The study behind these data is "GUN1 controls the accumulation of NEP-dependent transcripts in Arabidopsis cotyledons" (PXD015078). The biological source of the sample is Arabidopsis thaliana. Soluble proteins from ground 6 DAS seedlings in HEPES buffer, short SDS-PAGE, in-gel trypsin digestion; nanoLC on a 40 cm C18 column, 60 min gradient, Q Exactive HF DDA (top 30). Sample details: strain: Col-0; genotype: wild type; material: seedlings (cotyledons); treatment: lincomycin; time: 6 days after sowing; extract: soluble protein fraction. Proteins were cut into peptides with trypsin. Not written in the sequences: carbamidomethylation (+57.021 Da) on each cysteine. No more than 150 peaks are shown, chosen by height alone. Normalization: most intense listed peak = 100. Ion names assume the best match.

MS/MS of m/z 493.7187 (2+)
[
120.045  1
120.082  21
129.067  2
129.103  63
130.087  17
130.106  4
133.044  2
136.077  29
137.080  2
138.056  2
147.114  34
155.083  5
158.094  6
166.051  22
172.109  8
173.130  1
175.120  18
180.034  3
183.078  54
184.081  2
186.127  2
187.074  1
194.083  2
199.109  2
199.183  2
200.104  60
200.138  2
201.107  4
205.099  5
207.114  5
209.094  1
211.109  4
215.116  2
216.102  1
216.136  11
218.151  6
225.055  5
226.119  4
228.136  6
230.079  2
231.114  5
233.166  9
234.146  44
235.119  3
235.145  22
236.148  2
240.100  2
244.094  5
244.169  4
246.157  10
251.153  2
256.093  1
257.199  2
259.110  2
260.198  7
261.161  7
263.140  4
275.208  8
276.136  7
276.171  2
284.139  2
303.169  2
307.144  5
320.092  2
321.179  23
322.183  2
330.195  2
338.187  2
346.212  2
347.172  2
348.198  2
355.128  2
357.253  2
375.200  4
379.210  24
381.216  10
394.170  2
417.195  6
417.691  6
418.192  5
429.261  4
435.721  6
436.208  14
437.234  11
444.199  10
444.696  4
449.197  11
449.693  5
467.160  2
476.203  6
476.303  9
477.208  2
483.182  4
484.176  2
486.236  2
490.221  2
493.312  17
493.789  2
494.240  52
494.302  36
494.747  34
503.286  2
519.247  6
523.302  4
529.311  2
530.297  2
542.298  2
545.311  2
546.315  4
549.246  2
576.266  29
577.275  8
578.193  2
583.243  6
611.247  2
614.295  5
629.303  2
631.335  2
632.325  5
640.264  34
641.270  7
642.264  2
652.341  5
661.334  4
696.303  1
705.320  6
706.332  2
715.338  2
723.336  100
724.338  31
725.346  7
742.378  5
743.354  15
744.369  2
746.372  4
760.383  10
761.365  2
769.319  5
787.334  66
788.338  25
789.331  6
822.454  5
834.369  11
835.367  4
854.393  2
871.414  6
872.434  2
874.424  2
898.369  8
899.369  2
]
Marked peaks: 723.34 y7-CH4SO; 787.33 y7; 129.10 y1-H2O; 200.10 b2; 183.08 b2-NH3; 234.15 y2; 147.11 y1; 640.26 y6; 724.34 y7-CH4SO 13C; 576.27 y6-CH4SO; 788.34 y7 13C; 321.18 y3; 120.08 imm F; 130.09 y1-NH3; 436.21 y4; 216.14 y2-H2O; 449.20 y8-H2O²⁺; 172.11 a2; 898.37 y8-NH3; 641.27 y6 13C; 725.35 y7-CH4SO 13C2; 583.24 y5; 519.25 y5-CH4SO; 769.32 y7-H2O; 130.11 y1-H2O 13C; 201.11 b2 13C; 184.08 b2-NH3 13C; 899.37 y8-NH3 13C; 347.17 b3; 320.09 int(GM[Oxidation]D); 322.18 y3 13C; 467.16 int(FGM[Oxidation]D); 394.17 y7²⁺; 303.17 y3-H2O
Peptide candidates:
* AQFGM[Oxidation]DSSK - 99%
Modified residues: oxidation on M5; Molecular formula: C40H63N11O16S; Theoretical neutral mass: 985.4175 Da; Precursor mass error: +5.4 ppm; Share of listed intensity explained: 51%; Cleavages seen: 7 of 8; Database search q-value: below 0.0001; Observed mass: 985.423 Da